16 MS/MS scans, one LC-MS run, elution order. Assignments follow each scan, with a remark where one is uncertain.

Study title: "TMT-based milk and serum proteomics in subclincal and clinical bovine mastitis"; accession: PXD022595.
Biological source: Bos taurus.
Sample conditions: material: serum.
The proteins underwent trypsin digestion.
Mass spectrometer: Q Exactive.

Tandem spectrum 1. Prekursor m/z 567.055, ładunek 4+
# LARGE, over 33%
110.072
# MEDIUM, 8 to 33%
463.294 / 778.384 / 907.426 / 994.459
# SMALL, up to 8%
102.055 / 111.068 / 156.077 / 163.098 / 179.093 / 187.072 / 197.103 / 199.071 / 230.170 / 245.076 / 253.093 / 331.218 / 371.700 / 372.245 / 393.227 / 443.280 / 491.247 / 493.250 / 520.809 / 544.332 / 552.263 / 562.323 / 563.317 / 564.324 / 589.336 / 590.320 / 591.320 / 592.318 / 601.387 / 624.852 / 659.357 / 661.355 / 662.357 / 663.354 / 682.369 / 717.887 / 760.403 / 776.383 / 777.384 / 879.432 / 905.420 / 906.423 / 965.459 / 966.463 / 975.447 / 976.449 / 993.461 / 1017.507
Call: (+229.16)-AAATDTAADAHDPARPGAK(+229.16), 0.99
Peak identities:
mz,ion
110.07,imm H
463.29,y7^2+
230.17,cleaved tag
659.36,b5
601.39,y4
520.81,y8^2+
443.28,b3
682.37,y11^2+
589.34,y9^2+
717.89,y12^2+
760.40,b6
253.09,int(HD)
624.85,y10^2+
544.33,b4
393.23,y9^3+
1017.51,b9
187.07,int(AD)
372.25,b2

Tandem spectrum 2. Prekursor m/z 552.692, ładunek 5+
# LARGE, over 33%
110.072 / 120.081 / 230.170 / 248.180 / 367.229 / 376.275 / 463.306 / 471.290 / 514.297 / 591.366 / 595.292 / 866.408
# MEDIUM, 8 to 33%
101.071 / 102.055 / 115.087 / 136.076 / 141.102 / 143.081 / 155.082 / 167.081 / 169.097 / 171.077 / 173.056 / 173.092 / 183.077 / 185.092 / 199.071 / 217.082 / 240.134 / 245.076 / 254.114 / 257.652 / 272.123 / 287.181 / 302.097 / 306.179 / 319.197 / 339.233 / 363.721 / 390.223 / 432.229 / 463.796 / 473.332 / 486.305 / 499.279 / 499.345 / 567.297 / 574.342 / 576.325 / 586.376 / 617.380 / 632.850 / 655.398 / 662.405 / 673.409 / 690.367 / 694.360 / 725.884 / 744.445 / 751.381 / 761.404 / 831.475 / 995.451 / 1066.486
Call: (+229.16)-HFPPAAATDTAADAHDPARP(+15.99)GAK(+229.16), 0.65; or another sequence or form, 0.35
Peak identities:
mz,ion
230.17,cleaved tag
110.07,imm H
376.28,y1
514.30,b2
471.29,y7^2+
367.23,b1
120.08,imm F
306.18,b3^2+
725.88,y12^2+
632.85,y10^2+
257.65,b2^2+
390.22,b5^2+
690.37,y11^2+
486.31,a2
761.40,y13^2+
240.13,int(PAA)
617.38,y4
339.23,a1

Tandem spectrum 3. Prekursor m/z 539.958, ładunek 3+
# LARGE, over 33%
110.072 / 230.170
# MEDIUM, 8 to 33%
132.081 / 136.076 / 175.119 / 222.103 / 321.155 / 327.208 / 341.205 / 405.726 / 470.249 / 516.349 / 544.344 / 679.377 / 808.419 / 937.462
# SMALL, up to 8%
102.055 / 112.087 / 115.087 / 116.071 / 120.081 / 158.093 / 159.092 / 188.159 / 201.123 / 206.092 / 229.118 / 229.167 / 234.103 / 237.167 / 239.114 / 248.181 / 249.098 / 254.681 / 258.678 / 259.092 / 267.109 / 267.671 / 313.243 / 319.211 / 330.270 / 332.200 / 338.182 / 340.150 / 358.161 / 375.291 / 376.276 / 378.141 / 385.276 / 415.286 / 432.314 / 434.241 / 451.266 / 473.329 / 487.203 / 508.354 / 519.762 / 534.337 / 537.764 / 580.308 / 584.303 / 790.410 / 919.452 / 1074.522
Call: K(+229.16)WHEEVEIYR, 0.60; or (+229.16)-KWHEEVEIYR, 0.35
The fragments leave the site open.
Peak identities for the first candidate:
mz,ion
110.07,imm H
230.17,cleaved tag
937.46,y7
175.12,y1
544.34,b2
341.21,b3^2+
808.42,y6
516.35,a2
136.08,imm Y
679.38,y5
321.16,y2-NH3
470.25,b5^2+
405.73,b4^2+
332.20,b3-H2O^2+
267.11,int(HE)
451.27,y3
229.12,int(EV)
580.31,y4
330.27,a1
537.76,y8^2+
158.09,y1-NH3
358.16,int(EEV)
102.06,imm E
159.09,imm W
259.09,int(EE)
239.11,int(HE-CO)
1074.52,y8
338.18,y2
340.15,int(EEV-H2O)
201.12,int(EV-CO)
919.45,y7-H2O
249.10,int(HE-H2O)
487.20,int(EEVE)
790.41,y6-H2O
112.09,imm R-NH3
584.30,b7^2+
434.24,y3-NH3

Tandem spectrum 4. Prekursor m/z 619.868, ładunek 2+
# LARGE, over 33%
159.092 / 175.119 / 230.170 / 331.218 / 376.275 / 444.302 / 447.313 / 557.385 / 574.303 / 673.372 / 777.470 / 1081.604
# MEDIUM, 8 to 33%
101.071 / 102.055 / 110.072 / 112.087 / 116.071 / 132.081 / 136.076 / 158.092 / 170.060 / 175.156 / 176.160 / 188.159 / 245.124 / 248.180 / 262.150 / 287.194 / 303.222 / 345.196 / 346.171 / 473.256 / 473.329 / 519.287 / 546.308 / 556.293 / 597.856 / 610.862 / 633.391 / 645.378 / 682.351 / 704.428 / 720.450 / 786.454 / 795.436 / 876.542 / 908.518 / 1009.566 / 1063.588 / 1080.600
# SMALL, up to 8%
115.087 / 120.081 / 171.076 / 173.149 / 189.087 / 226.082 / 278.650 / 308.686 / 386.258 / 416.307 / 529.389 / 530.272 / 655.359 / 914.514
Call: (+229.16)-TLIYGVTSR, 0.75; or another sequence or form, 0.25
Peak identities:
mz,ion
230.17,cleaved tag
175.12,y1
444.30,b2
777.47,b5
557.39,b3
331.22,b1
136.08,imm Y
158.09,y1-NH3
245.12,y2-NH3
682.35,y6
908.52,y8
610.86,precursor-H2O^2+
795.44,y7
876.54,b6
303.22,a1
720.45,b4
346.17,y3-NH3
112.09,imm R-NH3
519.29,y5
262.15,y2
416.31,a2
529.39,a3

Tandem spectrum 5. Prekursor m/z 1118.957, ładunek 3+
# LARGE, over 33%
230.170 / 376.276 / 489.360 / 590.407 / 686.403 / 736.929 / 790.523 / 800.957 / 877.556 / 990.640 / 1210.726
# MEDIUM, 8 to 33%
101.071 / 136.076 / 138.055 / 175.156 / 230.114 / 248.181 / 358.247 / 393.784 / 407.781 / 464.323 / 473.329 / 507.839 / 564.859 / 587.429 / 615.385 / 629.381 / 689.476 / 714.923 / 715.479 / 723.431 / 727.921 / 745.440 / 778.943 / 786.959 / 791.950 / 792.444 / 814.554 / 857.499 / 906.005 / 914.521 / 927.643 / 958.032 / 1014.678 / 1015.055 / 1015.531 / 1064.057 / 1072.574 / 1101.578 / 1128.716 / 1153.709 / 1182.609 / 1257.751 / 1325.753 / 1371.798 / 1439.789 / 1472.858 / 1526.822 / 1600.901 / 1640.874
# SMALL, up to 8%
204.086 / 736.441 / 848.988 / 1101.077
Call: (+229.16)-K(+229.16)QVLSNENTQLNSNN(+0.98)GYLSTVTIK(+229.16) via the M+1 peak, 0.90
Peak identities:
mz,ion
376.28,y1
590.41,y3
230.17,cleaved tag
877.56,y6
800.96,b10^2+
736.93,b9^2+
686.40,b8^2+
990.64,y7
489.36,y2
1210.73,y9
790.52,y5
857.50,b11^2+
629.38,b7^2+
689.48,y4
792.44,b10-NH3^2+
927.64,b4
914.52,b12^2+
814.55,b3
1072.57,b15^2+
587.43,b1
791.95,b10-H2O^2+
464.32,b4^2+
1325.75,y10
727.92,b9-H2O^2+
136.08,imm Y
407.78,b3^2+
715.48,b2
1371.80,b8
1128.72,b6
564.86,b6^2+
1257.75,b7
1101.58,b16^2+ isotope
1153.71,y8
1600.90,b10
1064.06,b15-NH3^2+
1526.82,y12
358.25,b2^2+
1015.06,b14^2+
1439.79,y11
101.07,imm Q
906.01,b12-NH3^2+
1182.61,b17^2+
507.84,b5^2+
1014.68,b5
1640.87,y13
230.11,int(TQ)
1472.86,b9
958.03,b13^2+
1101.08,b16^2+
848.99,b11-NH3^2+

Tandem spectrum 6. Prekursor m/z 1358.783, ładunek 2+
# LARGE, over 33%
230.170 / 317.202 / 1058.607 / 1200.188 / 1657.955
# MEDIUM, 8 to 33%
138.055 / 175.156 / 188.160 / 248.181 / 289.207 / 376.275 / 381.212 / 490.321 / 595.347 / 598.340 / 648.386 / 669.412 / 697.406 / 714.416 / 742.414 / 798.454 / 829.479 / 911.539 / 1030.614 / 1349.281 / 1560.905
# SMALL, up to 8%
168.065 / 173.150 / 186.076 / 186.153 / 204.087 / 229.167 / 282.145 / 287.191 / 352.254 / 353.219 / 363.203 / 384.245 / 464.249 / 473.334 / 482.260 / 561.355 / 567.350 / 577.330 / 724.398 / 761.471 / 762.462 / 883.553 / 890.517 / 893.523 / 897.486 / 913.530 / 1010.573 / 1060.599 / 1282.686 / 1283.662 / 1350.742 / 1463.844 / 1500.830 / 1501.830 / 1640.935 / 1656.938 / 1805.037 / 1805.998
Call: (+229.16)-SPPSVTLFPPSK(+229.16)EELSANK(+229.16) via the M+1 peak, 0.99
Peak identities:
mz,ion
230.17,cleaved tag
1657.96,y11
1058.61,b8
317.20,b1
1200.19,y18^2+
911.54,b7
829.48,y11^2+
798.45,b6
376.28,y1
289.21,a1
697.41,b5
598.34,b4
1030.61,a8
648.39,y4
381.21,int(PPSV)
1349.28,precursor-H2O^2+
490.32,y2
669.41,a5
595.35,int(PPSVTL)
1560.91,y10
761.47,y5
482.26,int(PPSVT)
561.36,y3
282.15,int(PPS)
897.49,int(PPSK(+229.16)EE)
890.52,y6
1463.84,y9
1640.94,y11-NH3
893.52,b7-H2O
913.53,b13^2+

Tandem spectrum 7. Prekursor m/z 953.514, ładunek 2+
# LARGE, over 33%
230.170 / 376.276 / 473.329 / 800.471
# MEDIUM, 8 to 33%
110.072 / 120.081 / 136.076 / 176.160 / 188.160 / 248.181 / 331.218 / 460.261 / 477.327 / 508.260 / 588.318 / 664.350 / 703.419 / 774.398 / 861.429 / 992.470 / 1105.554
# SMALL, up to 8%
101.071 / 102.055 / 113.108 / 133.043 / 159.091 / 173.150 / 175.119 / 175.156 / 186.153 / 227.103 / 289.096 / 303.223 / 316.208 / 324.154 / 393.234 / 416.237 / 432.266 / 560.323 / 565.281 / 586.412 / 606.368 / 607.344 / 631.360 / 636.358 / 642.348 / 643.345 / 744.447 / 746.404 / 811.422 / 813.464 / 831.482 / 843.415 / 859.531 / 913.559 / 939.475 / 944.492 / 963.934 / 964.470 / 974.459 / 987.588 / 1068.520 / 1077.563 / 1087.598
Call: (+229.16)-TEQWSMLPPETK(+229.16) via the M+1 peak, 0.99
Peak identities:
mz,ion
230.17,cleaved tag
800.47,y5
376.28,y1
992.47,b6
1105.55,b7
861.43,b5
588.32,b3
460.26,b2
703.42,y4
477.33,y2
331.22,b1
774.40,b4
913.56,y6
746.40,a4
974.46,b6-H2O
964.47,a6
560.32,a3
303.22,a1
1077.56,a7
432.27,a2
843.42,b5-H2O
101.07,imm Q
102.06,imm E
227.10,int(PE)
159.09,imm W
944.49,precursor-NH3^2+
606.37,y3
324.15,int(PPE)

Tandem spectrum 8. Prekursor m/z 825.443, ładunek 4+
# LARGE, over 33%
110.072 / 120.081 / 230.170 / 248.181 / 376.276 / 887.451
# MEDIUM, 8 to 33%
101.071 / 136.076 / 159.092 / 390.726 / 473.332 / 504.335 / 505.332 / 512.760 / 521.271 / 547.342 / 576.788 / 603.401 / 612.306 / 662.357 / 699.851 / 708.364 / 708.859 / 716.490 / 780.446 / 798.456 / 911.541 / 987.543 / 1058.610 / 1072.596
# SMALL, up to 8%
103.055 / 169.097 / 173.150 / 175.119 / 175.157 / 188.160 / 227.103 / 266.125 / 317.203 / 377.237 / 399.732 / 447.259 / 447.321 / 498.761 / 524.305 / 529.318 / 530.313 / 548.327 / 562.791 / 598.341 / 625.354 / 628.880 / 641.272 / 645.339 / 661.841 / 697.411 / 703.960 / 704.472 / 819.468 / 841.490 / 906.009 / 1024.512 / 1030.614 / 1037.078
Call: (+229.16)-FFTFDHQAVYEC(+57.02)DK(+229.16)GYILVGAK(+229.16) via the M+3 peak, 0.99
Peak identities:
mz,ion
110.07,imm H
230.17,cleaved tag
120.08,imm F
376.28,y1
887.45,b5
136.08,imm Y
504.34,y3
576.79,b7^2+
612.31,b8^2+
512.76,b6^2+
603.40,y4
101.07,imm Q
987.54,y13^2+
716.49,y5
1072.60,y15^2+
703.96,y9^2+
1024.51,b6
530.31,int(DK(+229.16)G)
377.24,b1
625.35,b3
661.84,b9^2+
1037.08,y14^2+
841.49,y11^2+
266.13,int(HQ)
447.26,int(GYIL)
906.01,y12^2+
524.31,b2

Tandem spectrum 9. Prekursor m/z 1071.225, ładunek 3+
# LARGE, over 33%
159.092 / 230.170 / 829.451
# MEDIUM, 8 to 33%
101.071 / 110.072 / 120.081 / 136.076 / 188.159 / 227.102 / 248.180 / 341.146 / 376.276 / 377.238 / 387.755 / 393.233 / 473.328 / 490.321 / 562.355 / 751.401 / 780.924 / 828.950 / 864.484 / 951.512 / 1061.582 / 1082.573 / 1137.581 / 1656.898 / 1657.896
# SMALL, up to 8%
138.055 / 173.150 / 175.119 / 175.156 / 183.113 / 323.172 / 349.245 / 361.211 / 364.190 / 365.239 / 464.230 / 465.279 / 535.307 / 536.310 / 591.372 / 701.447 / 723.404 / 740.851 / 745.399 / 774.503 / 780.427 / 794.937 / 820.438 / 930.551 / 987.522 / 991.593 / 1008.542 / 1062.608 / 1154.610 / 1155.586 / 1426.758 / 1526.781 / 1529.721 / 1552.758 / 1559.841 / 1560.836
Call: (+229.16)-FITC(+57.02)ISGEWTQPPQC(+57.02)IATDELRK(+229.16) via the M+3 peak, 0.98
Peak identities:
mz,ion
230.17,cleaved tag
829.45,y12^2+ isotope
159.09,imm W
376.28,y1
828.95,y12^2+
1137.58,b8
377.24,b1
751.40,b4
1657.90,y12 isotope
490.32,b2
864.48,b5
101.07,imm Q
951.51,b6
780.92,y11^2+ isotope
120.08,imm F
1656.90,y12
387.76,y4^2+
774.50,y4
780.43,y11^2+
1560.84,y11 isotope
591.37,b3
1552.76,b11
1559.84,y11
723.40,a4
1008.54,b7
323.17,int(QPP)
349.25,a1
820.44,y12-NH3^2+

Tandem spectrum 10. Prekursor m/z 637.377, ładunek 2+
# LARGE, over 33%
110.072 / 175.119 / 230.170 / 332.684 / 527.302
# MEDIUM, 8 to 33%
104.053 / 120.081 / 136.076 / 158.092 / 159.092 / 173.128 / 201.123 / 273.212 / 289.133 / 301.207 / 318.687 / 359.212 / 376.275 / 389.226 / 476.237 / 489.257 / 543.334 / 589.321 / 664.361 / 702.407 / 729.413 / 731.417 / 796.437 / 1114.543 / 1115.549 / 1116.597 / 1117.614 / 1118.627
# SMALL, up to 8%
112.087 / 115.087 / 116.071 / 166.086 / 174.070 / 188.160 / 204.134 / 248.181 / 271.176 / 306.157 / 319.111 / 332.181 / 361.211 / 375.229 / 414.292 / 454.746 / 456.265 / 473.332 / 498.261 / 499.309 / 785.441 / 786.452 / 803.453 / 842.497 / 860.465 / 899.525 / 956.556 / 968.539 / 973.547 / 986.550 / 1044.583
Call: (+229.16)-ALEWLGSIR, 0.75; or another sequence or form, 0.25
Peak identities:
mz,ion
230.17,cleaved tag
175.12,y1
543.33,b3
729.41,b4
301.21,b1
158.09,y1-NH3
159.09,imm W
731.42,y6
273.21,a1
112.09,imm R-NH3
414.29,b2
973.55,y8
986.55,b7
899.53,b6
271.18,y2-NH3
860.47,y7
842.50,b5
968.54,b7-H2O

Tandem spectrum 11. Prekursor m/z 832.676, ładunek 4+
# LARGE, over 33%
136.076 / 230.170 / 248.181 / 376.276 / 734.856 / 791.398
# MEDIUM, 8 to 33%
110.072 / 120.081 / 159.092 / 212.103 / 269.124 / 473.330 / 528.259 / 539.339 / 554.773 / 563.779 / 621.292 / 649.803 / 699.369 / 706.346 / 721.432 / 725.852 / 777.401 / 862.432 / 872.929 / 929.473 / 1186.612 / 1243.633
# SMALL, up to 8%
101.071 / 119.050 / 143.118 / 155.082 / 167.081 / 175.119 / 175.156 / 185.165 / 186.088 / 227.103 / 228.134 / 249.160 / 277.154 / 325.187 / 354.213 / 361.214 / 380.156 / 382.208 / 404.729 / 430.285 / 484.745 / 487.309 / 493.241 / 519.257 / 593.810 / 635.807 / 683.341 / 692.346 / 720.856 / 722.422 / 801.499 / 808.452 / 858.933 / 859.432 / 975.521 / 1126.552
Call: (+229.16)-SLGPHSC(+57.02)SAN(+0.98)GLGLYLVQGPNLYC(+57.02)YK(+229.16), 0.99
Peak identities:
mz,ion
136.08,imm Y
734.86,b13^2+
230.17,cleaved tag
791.40,b14^2+
376.28,y1
699.37,y3
862.43,y4
649.80,b11^2+
110.07,imm H
212.10,int(PN)
872.93,b15^2+
539.34,y2
621.29,b10^2+
706.35,b12^2+
1243.63,y8
563.78,b9^2+
554.77,b9-H2O^2+
1186.61,y7
725.85,b13-H2O^2+
929.47,b16^2+
528.26,b8^2+
269.12,int(GPN)
101.07,imm Q
487.31,b3
325.19,int(PNL)
228.13,int(VQ)
249.16,int(LY-CO)
155.08,int(GP)
975.52,y5
484.75,b7^2+
277.15,int(LY)
361.21,b5^2+
519.26,b8-H2O^2+
404.73,b6^2+
382.21,int(VQGP)
808.45,b6
1126.55,b9
593.81,y7^2+
186.09,int(QG)
430.29,b2

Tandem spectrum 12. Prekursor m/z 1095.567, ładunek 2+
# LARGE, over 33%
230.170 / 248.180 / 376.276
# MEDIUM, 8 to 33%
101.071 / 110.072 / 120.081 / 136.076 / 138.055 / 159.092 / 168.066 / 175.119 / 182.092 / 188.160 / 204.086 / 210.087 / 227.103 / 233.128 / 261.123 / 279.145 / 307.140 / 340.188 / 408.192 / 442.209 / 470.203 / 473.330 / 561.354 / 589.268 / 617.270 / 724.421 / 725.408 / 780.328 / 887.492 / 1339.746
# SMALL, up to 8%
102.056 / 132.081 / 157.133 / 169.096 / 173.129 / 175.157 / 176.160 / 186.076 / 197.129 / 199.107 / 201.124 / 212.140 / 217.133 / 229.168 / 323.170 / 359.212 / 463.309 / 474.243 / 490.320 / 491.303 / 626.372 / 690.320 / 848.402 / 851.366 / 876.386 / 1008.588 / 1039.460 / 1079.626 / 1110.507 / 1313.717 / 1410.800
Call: (+229.16)-EDDTWYAAGILSFDK(+229.16) via the M+1 peak, 0.99
Peak identities:
mz,ion
230.17,cleaved tag
376.28,y1
120.08,imm F
136.08,imm Y
589.27,b3
159.09,imm W
725.41,y4
876.39,b5
474.24,b2
1039.46,b6
1110.51,b7
690.32,b4
491.30,y2
359.21,b1
102.06,imm E
1008.59,y7
848.40,a5
1079.63,y8
1313.72,y10

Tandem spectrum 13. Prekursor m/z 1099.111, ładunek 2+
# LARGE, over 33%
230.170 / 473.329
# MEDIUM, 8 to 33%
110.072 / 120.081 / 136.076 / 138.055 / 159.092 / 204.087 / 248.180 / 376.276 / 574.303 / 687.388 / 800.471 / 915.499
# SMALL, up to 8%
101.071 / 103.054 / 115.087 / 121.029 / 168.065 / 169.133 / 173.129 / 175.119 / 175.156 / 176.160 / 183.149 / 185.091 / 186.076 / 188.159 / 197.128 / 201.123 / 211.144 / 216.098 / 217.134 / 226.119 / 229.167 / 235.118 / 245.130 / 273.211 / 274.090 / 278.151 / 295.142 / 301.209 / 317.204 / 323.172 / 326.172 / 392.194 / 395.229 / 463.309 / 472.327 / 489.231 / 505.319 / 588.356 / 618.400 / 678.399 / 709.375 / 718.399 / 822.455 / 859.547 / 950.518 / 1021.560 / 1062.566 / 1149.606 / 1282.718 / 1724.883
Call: (+229.16)-AGTDLLN(+0.98)FLSSFIDPK(+229.16), 0.99
Peak identities:
mz,ion
473.33,y2
230.17,cleaved tag
120.08,imm F
574.30,b4
376.28,y1
915.50,b7
687.39,b5
800.47,b6
173.13,int(LS-CO)
1724.88,b14
201.12,int(LS)
301.21,b1
1062.57,b8
1282.72,y9
326.17,int(IDP)
273.21,a1
588.36,y3

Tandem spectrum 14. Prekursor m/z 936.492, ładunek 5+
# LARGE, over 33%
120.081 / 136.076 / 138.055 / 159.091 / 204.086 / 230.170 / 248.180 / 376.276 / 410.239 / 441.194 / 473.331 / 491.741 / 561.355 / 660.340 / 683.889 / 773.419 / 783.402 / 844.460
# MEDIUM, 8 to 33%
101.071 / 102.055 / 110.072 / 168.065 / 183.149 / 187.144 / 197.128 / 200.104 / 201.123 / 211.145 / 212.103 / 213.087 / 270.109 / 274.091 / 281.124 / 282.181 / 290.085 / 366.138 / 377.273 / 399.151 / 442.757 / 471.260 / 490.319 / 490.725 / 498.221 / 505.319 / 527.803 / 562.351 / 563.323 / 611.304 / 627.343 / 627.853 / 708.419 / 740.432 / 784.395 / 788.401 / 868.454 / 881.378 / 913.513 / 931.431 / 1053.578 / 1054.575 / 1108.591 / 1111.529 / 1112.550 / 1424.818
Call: (+229.16)-VESDIAPIAQLLVYTILPN(+0.98)GEVIADTEELDIENC(+57.02)FANK(+229.16) via the M+2 peak, 0.55; or another sequence or form, 0.45
Peak identities:
mz,ion
376.28,y1
844.46,b6
230.17,cleaved tag
136.08,imm Y
120.08,imm F
660.34,b4
561.36,y3
773.42,b5
410.24,int(PIAQ)
490.32,y2
611.30,int(PN(+0.98)GEVI)
498.22,int(PN(+0.98)GEV)
101.07,imm Q
102.06,imm E
708.42,y4
282.18,int(IAP)
1111.53,y7
399.15,int(PN(+0.98)GE)
270.11,int(PN(+0.98)G)
868.45,y5

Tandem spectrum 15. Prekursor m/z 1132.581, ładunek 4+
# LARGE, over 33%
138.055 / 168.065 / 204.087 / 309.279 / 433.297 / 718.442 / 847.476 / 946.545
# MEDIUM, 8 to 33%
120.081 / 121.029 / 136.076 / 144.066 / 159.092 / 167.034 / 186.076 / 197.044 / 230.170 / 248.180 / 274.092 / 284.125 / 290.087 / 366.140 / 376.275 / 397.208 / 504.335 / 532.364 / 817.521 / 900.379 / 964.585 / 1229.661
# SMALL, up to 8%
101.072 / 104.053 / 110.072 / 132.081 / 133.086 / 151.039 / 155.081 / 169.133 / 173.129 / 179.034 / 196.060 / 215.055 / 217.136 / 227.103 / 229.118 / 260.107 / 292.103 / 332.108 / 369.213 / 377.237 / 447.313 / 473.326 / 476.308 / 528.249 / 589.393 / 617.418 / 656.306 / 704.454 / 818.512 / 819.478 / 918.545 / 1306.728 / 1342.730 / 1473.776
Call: (+229.16)-FVIEEVPGELMQEDLATDDVMLLDTWDQVFVWVGK(+229.16) via the M+2 peak, 0.85; or another sequence or form, 0.15
Peak identities:
mz,ion
946.55,b6
433.30,y2
718.44,b4
847.48,b5
284.13,int(PGE)
532.36,y3
376.28,y1
230.17,cleaved tag
159.09,imm W
964.59,y6
120.08,imm F
397.21,int(PGEL)
817.52,y5
1229.66,b9
476.31,b2
656.31,int(PGELMQ)
104.05,imm M
589.39,b3
1342.73,b10
918.55,a6
1306.73,y9
819.48,a5
101.07,imm Q
528.25,int(PGELM)
332.11,int(TDD)
377.24,b1
1473.78,b11

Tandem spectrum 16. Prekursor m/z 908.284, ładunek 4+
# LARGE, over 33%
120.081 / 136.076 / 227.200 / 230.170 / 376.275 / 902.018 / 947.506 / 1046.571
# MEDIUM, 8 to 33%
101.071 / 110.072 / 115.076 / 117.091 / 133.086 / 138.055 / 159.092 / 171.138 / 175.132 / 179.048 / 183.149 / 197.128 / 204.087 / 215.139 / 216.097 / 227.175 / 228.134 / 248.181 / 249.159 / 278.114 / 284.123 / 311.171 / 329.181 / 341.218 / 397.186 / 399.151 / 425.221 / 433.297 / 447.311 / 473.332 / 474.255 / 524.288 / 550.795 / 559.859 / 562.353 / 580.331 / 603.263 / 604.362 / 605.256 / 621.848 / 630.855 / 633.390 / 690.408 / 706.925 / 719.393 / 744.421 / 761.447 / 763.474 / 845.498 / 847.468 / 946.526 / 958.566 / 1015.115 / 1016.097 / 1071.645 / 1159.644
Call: (+229.16)-LFNDLDVLTNLILLNYIFFK(+229.16)AQWK(+229.16) via the M+1 peak, 0.98
Peak identities:
mz,ion
136.08,imm Y
947.51,b6
376.28,y1
230.17,cleaved tag
120.08,imm F
1046.57,b7
902.02,y10^2+
159.09,imm W
744.42,y4-NH3
1015.12,y12^2+
562.35,y2
719.39,b4
958.57,y11^2+
763.47,y8^2+
761.45,y4
216.10,int(TN)
1071.65,y13^2+
197.13,int(LT-H2O)
228.13,int(NL)
706.93,y7^2+
329.18,int(LTN)
1159.64,b8
690.41,y3
227.18,int(LI)
215.14,int(LT)
341.22,int(NLI)
278.11,int(NY)
311.17,int(LTN-H2O)
604.36,b3
101.07,imm Q
559.86,y5^2+
633.39,y6^2+